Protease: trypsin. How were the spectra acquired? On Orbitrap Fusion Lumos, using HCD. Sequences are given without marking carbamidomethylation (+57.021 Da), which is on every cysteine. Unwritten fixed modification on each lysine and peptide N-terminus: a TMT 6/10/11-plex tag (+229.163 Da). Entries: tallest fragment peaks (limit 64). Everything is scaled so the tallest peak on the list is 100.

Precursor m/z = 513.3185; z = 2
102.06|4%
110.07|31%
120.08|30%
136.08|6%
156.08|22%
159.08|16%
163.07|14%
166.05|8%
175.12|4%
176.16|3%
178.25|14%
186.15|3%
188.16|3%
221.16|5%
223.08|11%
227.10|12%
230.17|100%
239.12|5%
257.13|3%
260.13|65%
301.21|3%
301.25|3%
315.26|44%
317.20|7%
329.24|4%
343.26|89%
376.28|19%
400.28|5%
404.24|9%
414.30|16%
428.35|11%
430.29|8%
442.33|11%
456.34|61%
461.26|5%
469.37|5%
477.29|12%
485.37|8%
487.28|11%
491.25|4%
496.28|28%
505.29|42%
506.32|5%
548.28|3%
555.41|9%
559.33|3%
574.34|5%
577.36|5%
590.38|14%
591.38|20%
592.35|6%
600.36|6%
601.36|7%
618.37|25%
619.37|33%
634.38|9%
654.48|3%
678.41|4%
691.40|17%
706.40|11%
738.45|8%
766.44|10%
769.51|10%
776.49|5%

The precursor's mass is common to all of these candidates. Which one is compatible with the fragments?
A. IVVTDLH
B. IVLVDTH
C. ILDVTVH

IVLVDTH (B). Number of matched b and y ions: 3 for A, 7 for B and 3 for C.

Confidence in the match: almost certain
Identified fragments:
- imm(H), 110.07
- y1, 156.08
- cleaved tag, 230.17
- y2-H2O, 239.12
- y2, 257.13
- a1, 315.26
- b1, 343.26
- b2, 442.33
- b3, 555.41
- b4, 654.48
- b5, 769.51